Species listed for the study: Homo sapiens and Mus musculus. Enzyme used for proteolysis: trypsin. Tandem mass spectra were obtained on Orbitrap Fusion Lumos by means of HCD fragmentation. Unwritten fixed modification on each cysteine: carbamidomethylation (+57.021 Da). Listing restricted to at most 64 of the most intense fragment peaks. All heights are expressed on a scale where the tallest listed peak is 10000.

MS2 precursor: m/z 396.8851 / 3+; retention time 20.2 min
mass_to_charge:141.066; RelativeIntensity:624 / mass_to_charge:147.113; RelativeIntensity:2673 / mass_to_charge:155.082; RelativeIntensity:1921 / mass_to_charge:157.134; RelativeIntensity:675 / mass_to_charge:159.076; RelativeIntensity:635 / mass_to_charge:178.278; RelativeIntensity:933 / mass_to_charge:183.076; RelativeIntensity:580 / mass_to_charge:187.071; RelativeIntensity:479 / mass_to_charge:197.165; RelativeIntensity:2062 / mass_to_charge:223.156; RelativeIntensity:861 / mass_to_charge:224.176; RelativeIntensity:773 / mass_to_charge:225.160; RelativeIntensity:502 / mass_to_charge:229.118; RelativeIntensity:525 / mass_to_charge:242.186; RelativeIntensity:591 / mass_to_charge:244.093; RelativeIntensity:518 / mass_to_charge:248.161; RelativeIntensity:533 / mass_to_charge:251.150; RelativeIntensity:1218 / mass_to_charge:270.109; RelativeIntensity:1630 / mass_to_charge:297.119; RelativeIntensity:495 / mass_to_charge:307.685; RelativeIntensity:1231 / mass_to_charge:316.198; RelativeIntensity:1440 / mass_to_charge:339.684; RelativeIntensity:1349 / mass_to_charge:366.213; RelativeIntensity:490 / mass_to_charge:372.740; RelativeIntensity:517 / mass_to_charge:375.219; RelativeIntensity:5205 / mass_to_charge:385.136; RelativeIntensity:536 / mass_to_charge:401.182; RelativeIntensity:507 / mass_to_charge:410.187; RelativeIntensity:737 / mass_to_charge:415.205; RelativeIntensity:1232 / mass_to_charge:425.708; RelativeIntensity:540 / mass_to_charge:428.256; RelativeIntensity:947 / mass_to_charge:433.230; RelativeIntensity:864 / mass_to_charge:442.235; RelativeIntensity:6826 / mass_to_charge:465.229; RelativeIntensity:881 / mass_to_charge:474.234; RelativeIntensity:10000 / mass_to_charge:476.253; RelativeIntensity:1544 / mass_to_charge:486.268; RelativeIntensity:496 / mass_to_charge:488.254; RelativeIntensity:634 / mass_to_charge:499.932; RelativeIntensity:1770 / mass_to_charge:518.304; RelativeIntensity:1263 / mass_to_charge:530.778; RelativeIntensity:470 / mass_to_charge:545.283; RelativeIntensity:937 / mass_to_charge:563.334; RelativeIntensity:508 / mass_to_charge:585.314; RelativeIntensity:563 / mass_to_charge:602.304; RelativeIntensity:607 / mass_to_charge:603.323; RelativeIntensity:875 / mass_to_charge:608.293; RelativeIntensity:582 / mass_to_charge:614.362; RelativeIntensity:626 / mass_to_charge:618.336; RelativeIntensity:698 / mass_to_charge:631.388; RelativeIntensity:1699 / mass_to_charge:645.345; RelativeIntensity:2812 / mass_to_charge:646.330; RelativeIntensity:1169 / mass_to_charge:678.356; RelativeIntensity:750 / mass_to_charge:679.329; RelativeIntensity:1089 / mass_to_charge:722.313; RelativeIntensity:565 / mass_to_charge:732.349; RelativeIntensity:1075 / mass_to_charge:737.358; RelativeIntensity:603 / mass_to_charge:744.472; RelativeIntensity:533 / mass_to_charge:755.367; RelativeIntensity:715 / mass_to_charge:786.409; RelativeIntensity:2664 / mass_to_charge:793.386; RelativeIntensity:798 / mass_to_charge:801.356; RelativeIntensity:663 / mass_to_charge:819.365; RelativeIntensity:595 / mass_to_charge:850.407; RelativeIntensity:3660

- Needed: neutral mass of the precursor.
  The value is 1187.633 Da, the product of (m/z − 1.00728) and 3.

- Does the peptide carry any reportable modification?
  Yes; oxidation on M9.

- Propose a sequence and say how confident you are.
  KLPGDDRLM[Oxidation]K
ID confidence: confident

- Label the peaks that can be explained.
  147.113 -> y1 +K, 563.334 -> y4 +RLM[Oxidation], 678.356 -> y5 +D, 339.684 -> y5^2, 793.386 -> y6 +D, 850.407 -> y7 +G, 425.708 -> y7^2, 474.234 -> y8^2 +P, 530.778 -> y9^2 +L, 242.186 -> b2 +KL, 614.362 -> y5-CH4SO, 307.685 -> y5-CH4SO^2, 786.409 -> y7-CH4SO, 442.235 -> y8-CH4SO^2, 465.229 -> y8-H2O^2, 224.176 -> b2-H2O, 225.160 -> b2-NH3, 270.109 -> int. PGD, 385.136 -> int. PGDD

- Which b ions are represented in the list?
  b2.

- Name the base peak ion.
  The peak at m/z 474.234 is y8^2: the last 8 residues (PGDDRLMK), charge 2+.

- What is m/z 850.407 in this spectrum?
  m/z 850.407 = y7; the last 7 residues (GDDRLMK), charge 1+.

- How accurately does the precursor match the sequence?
  Computed m/z 396.8850, giving +0.2 ppm error.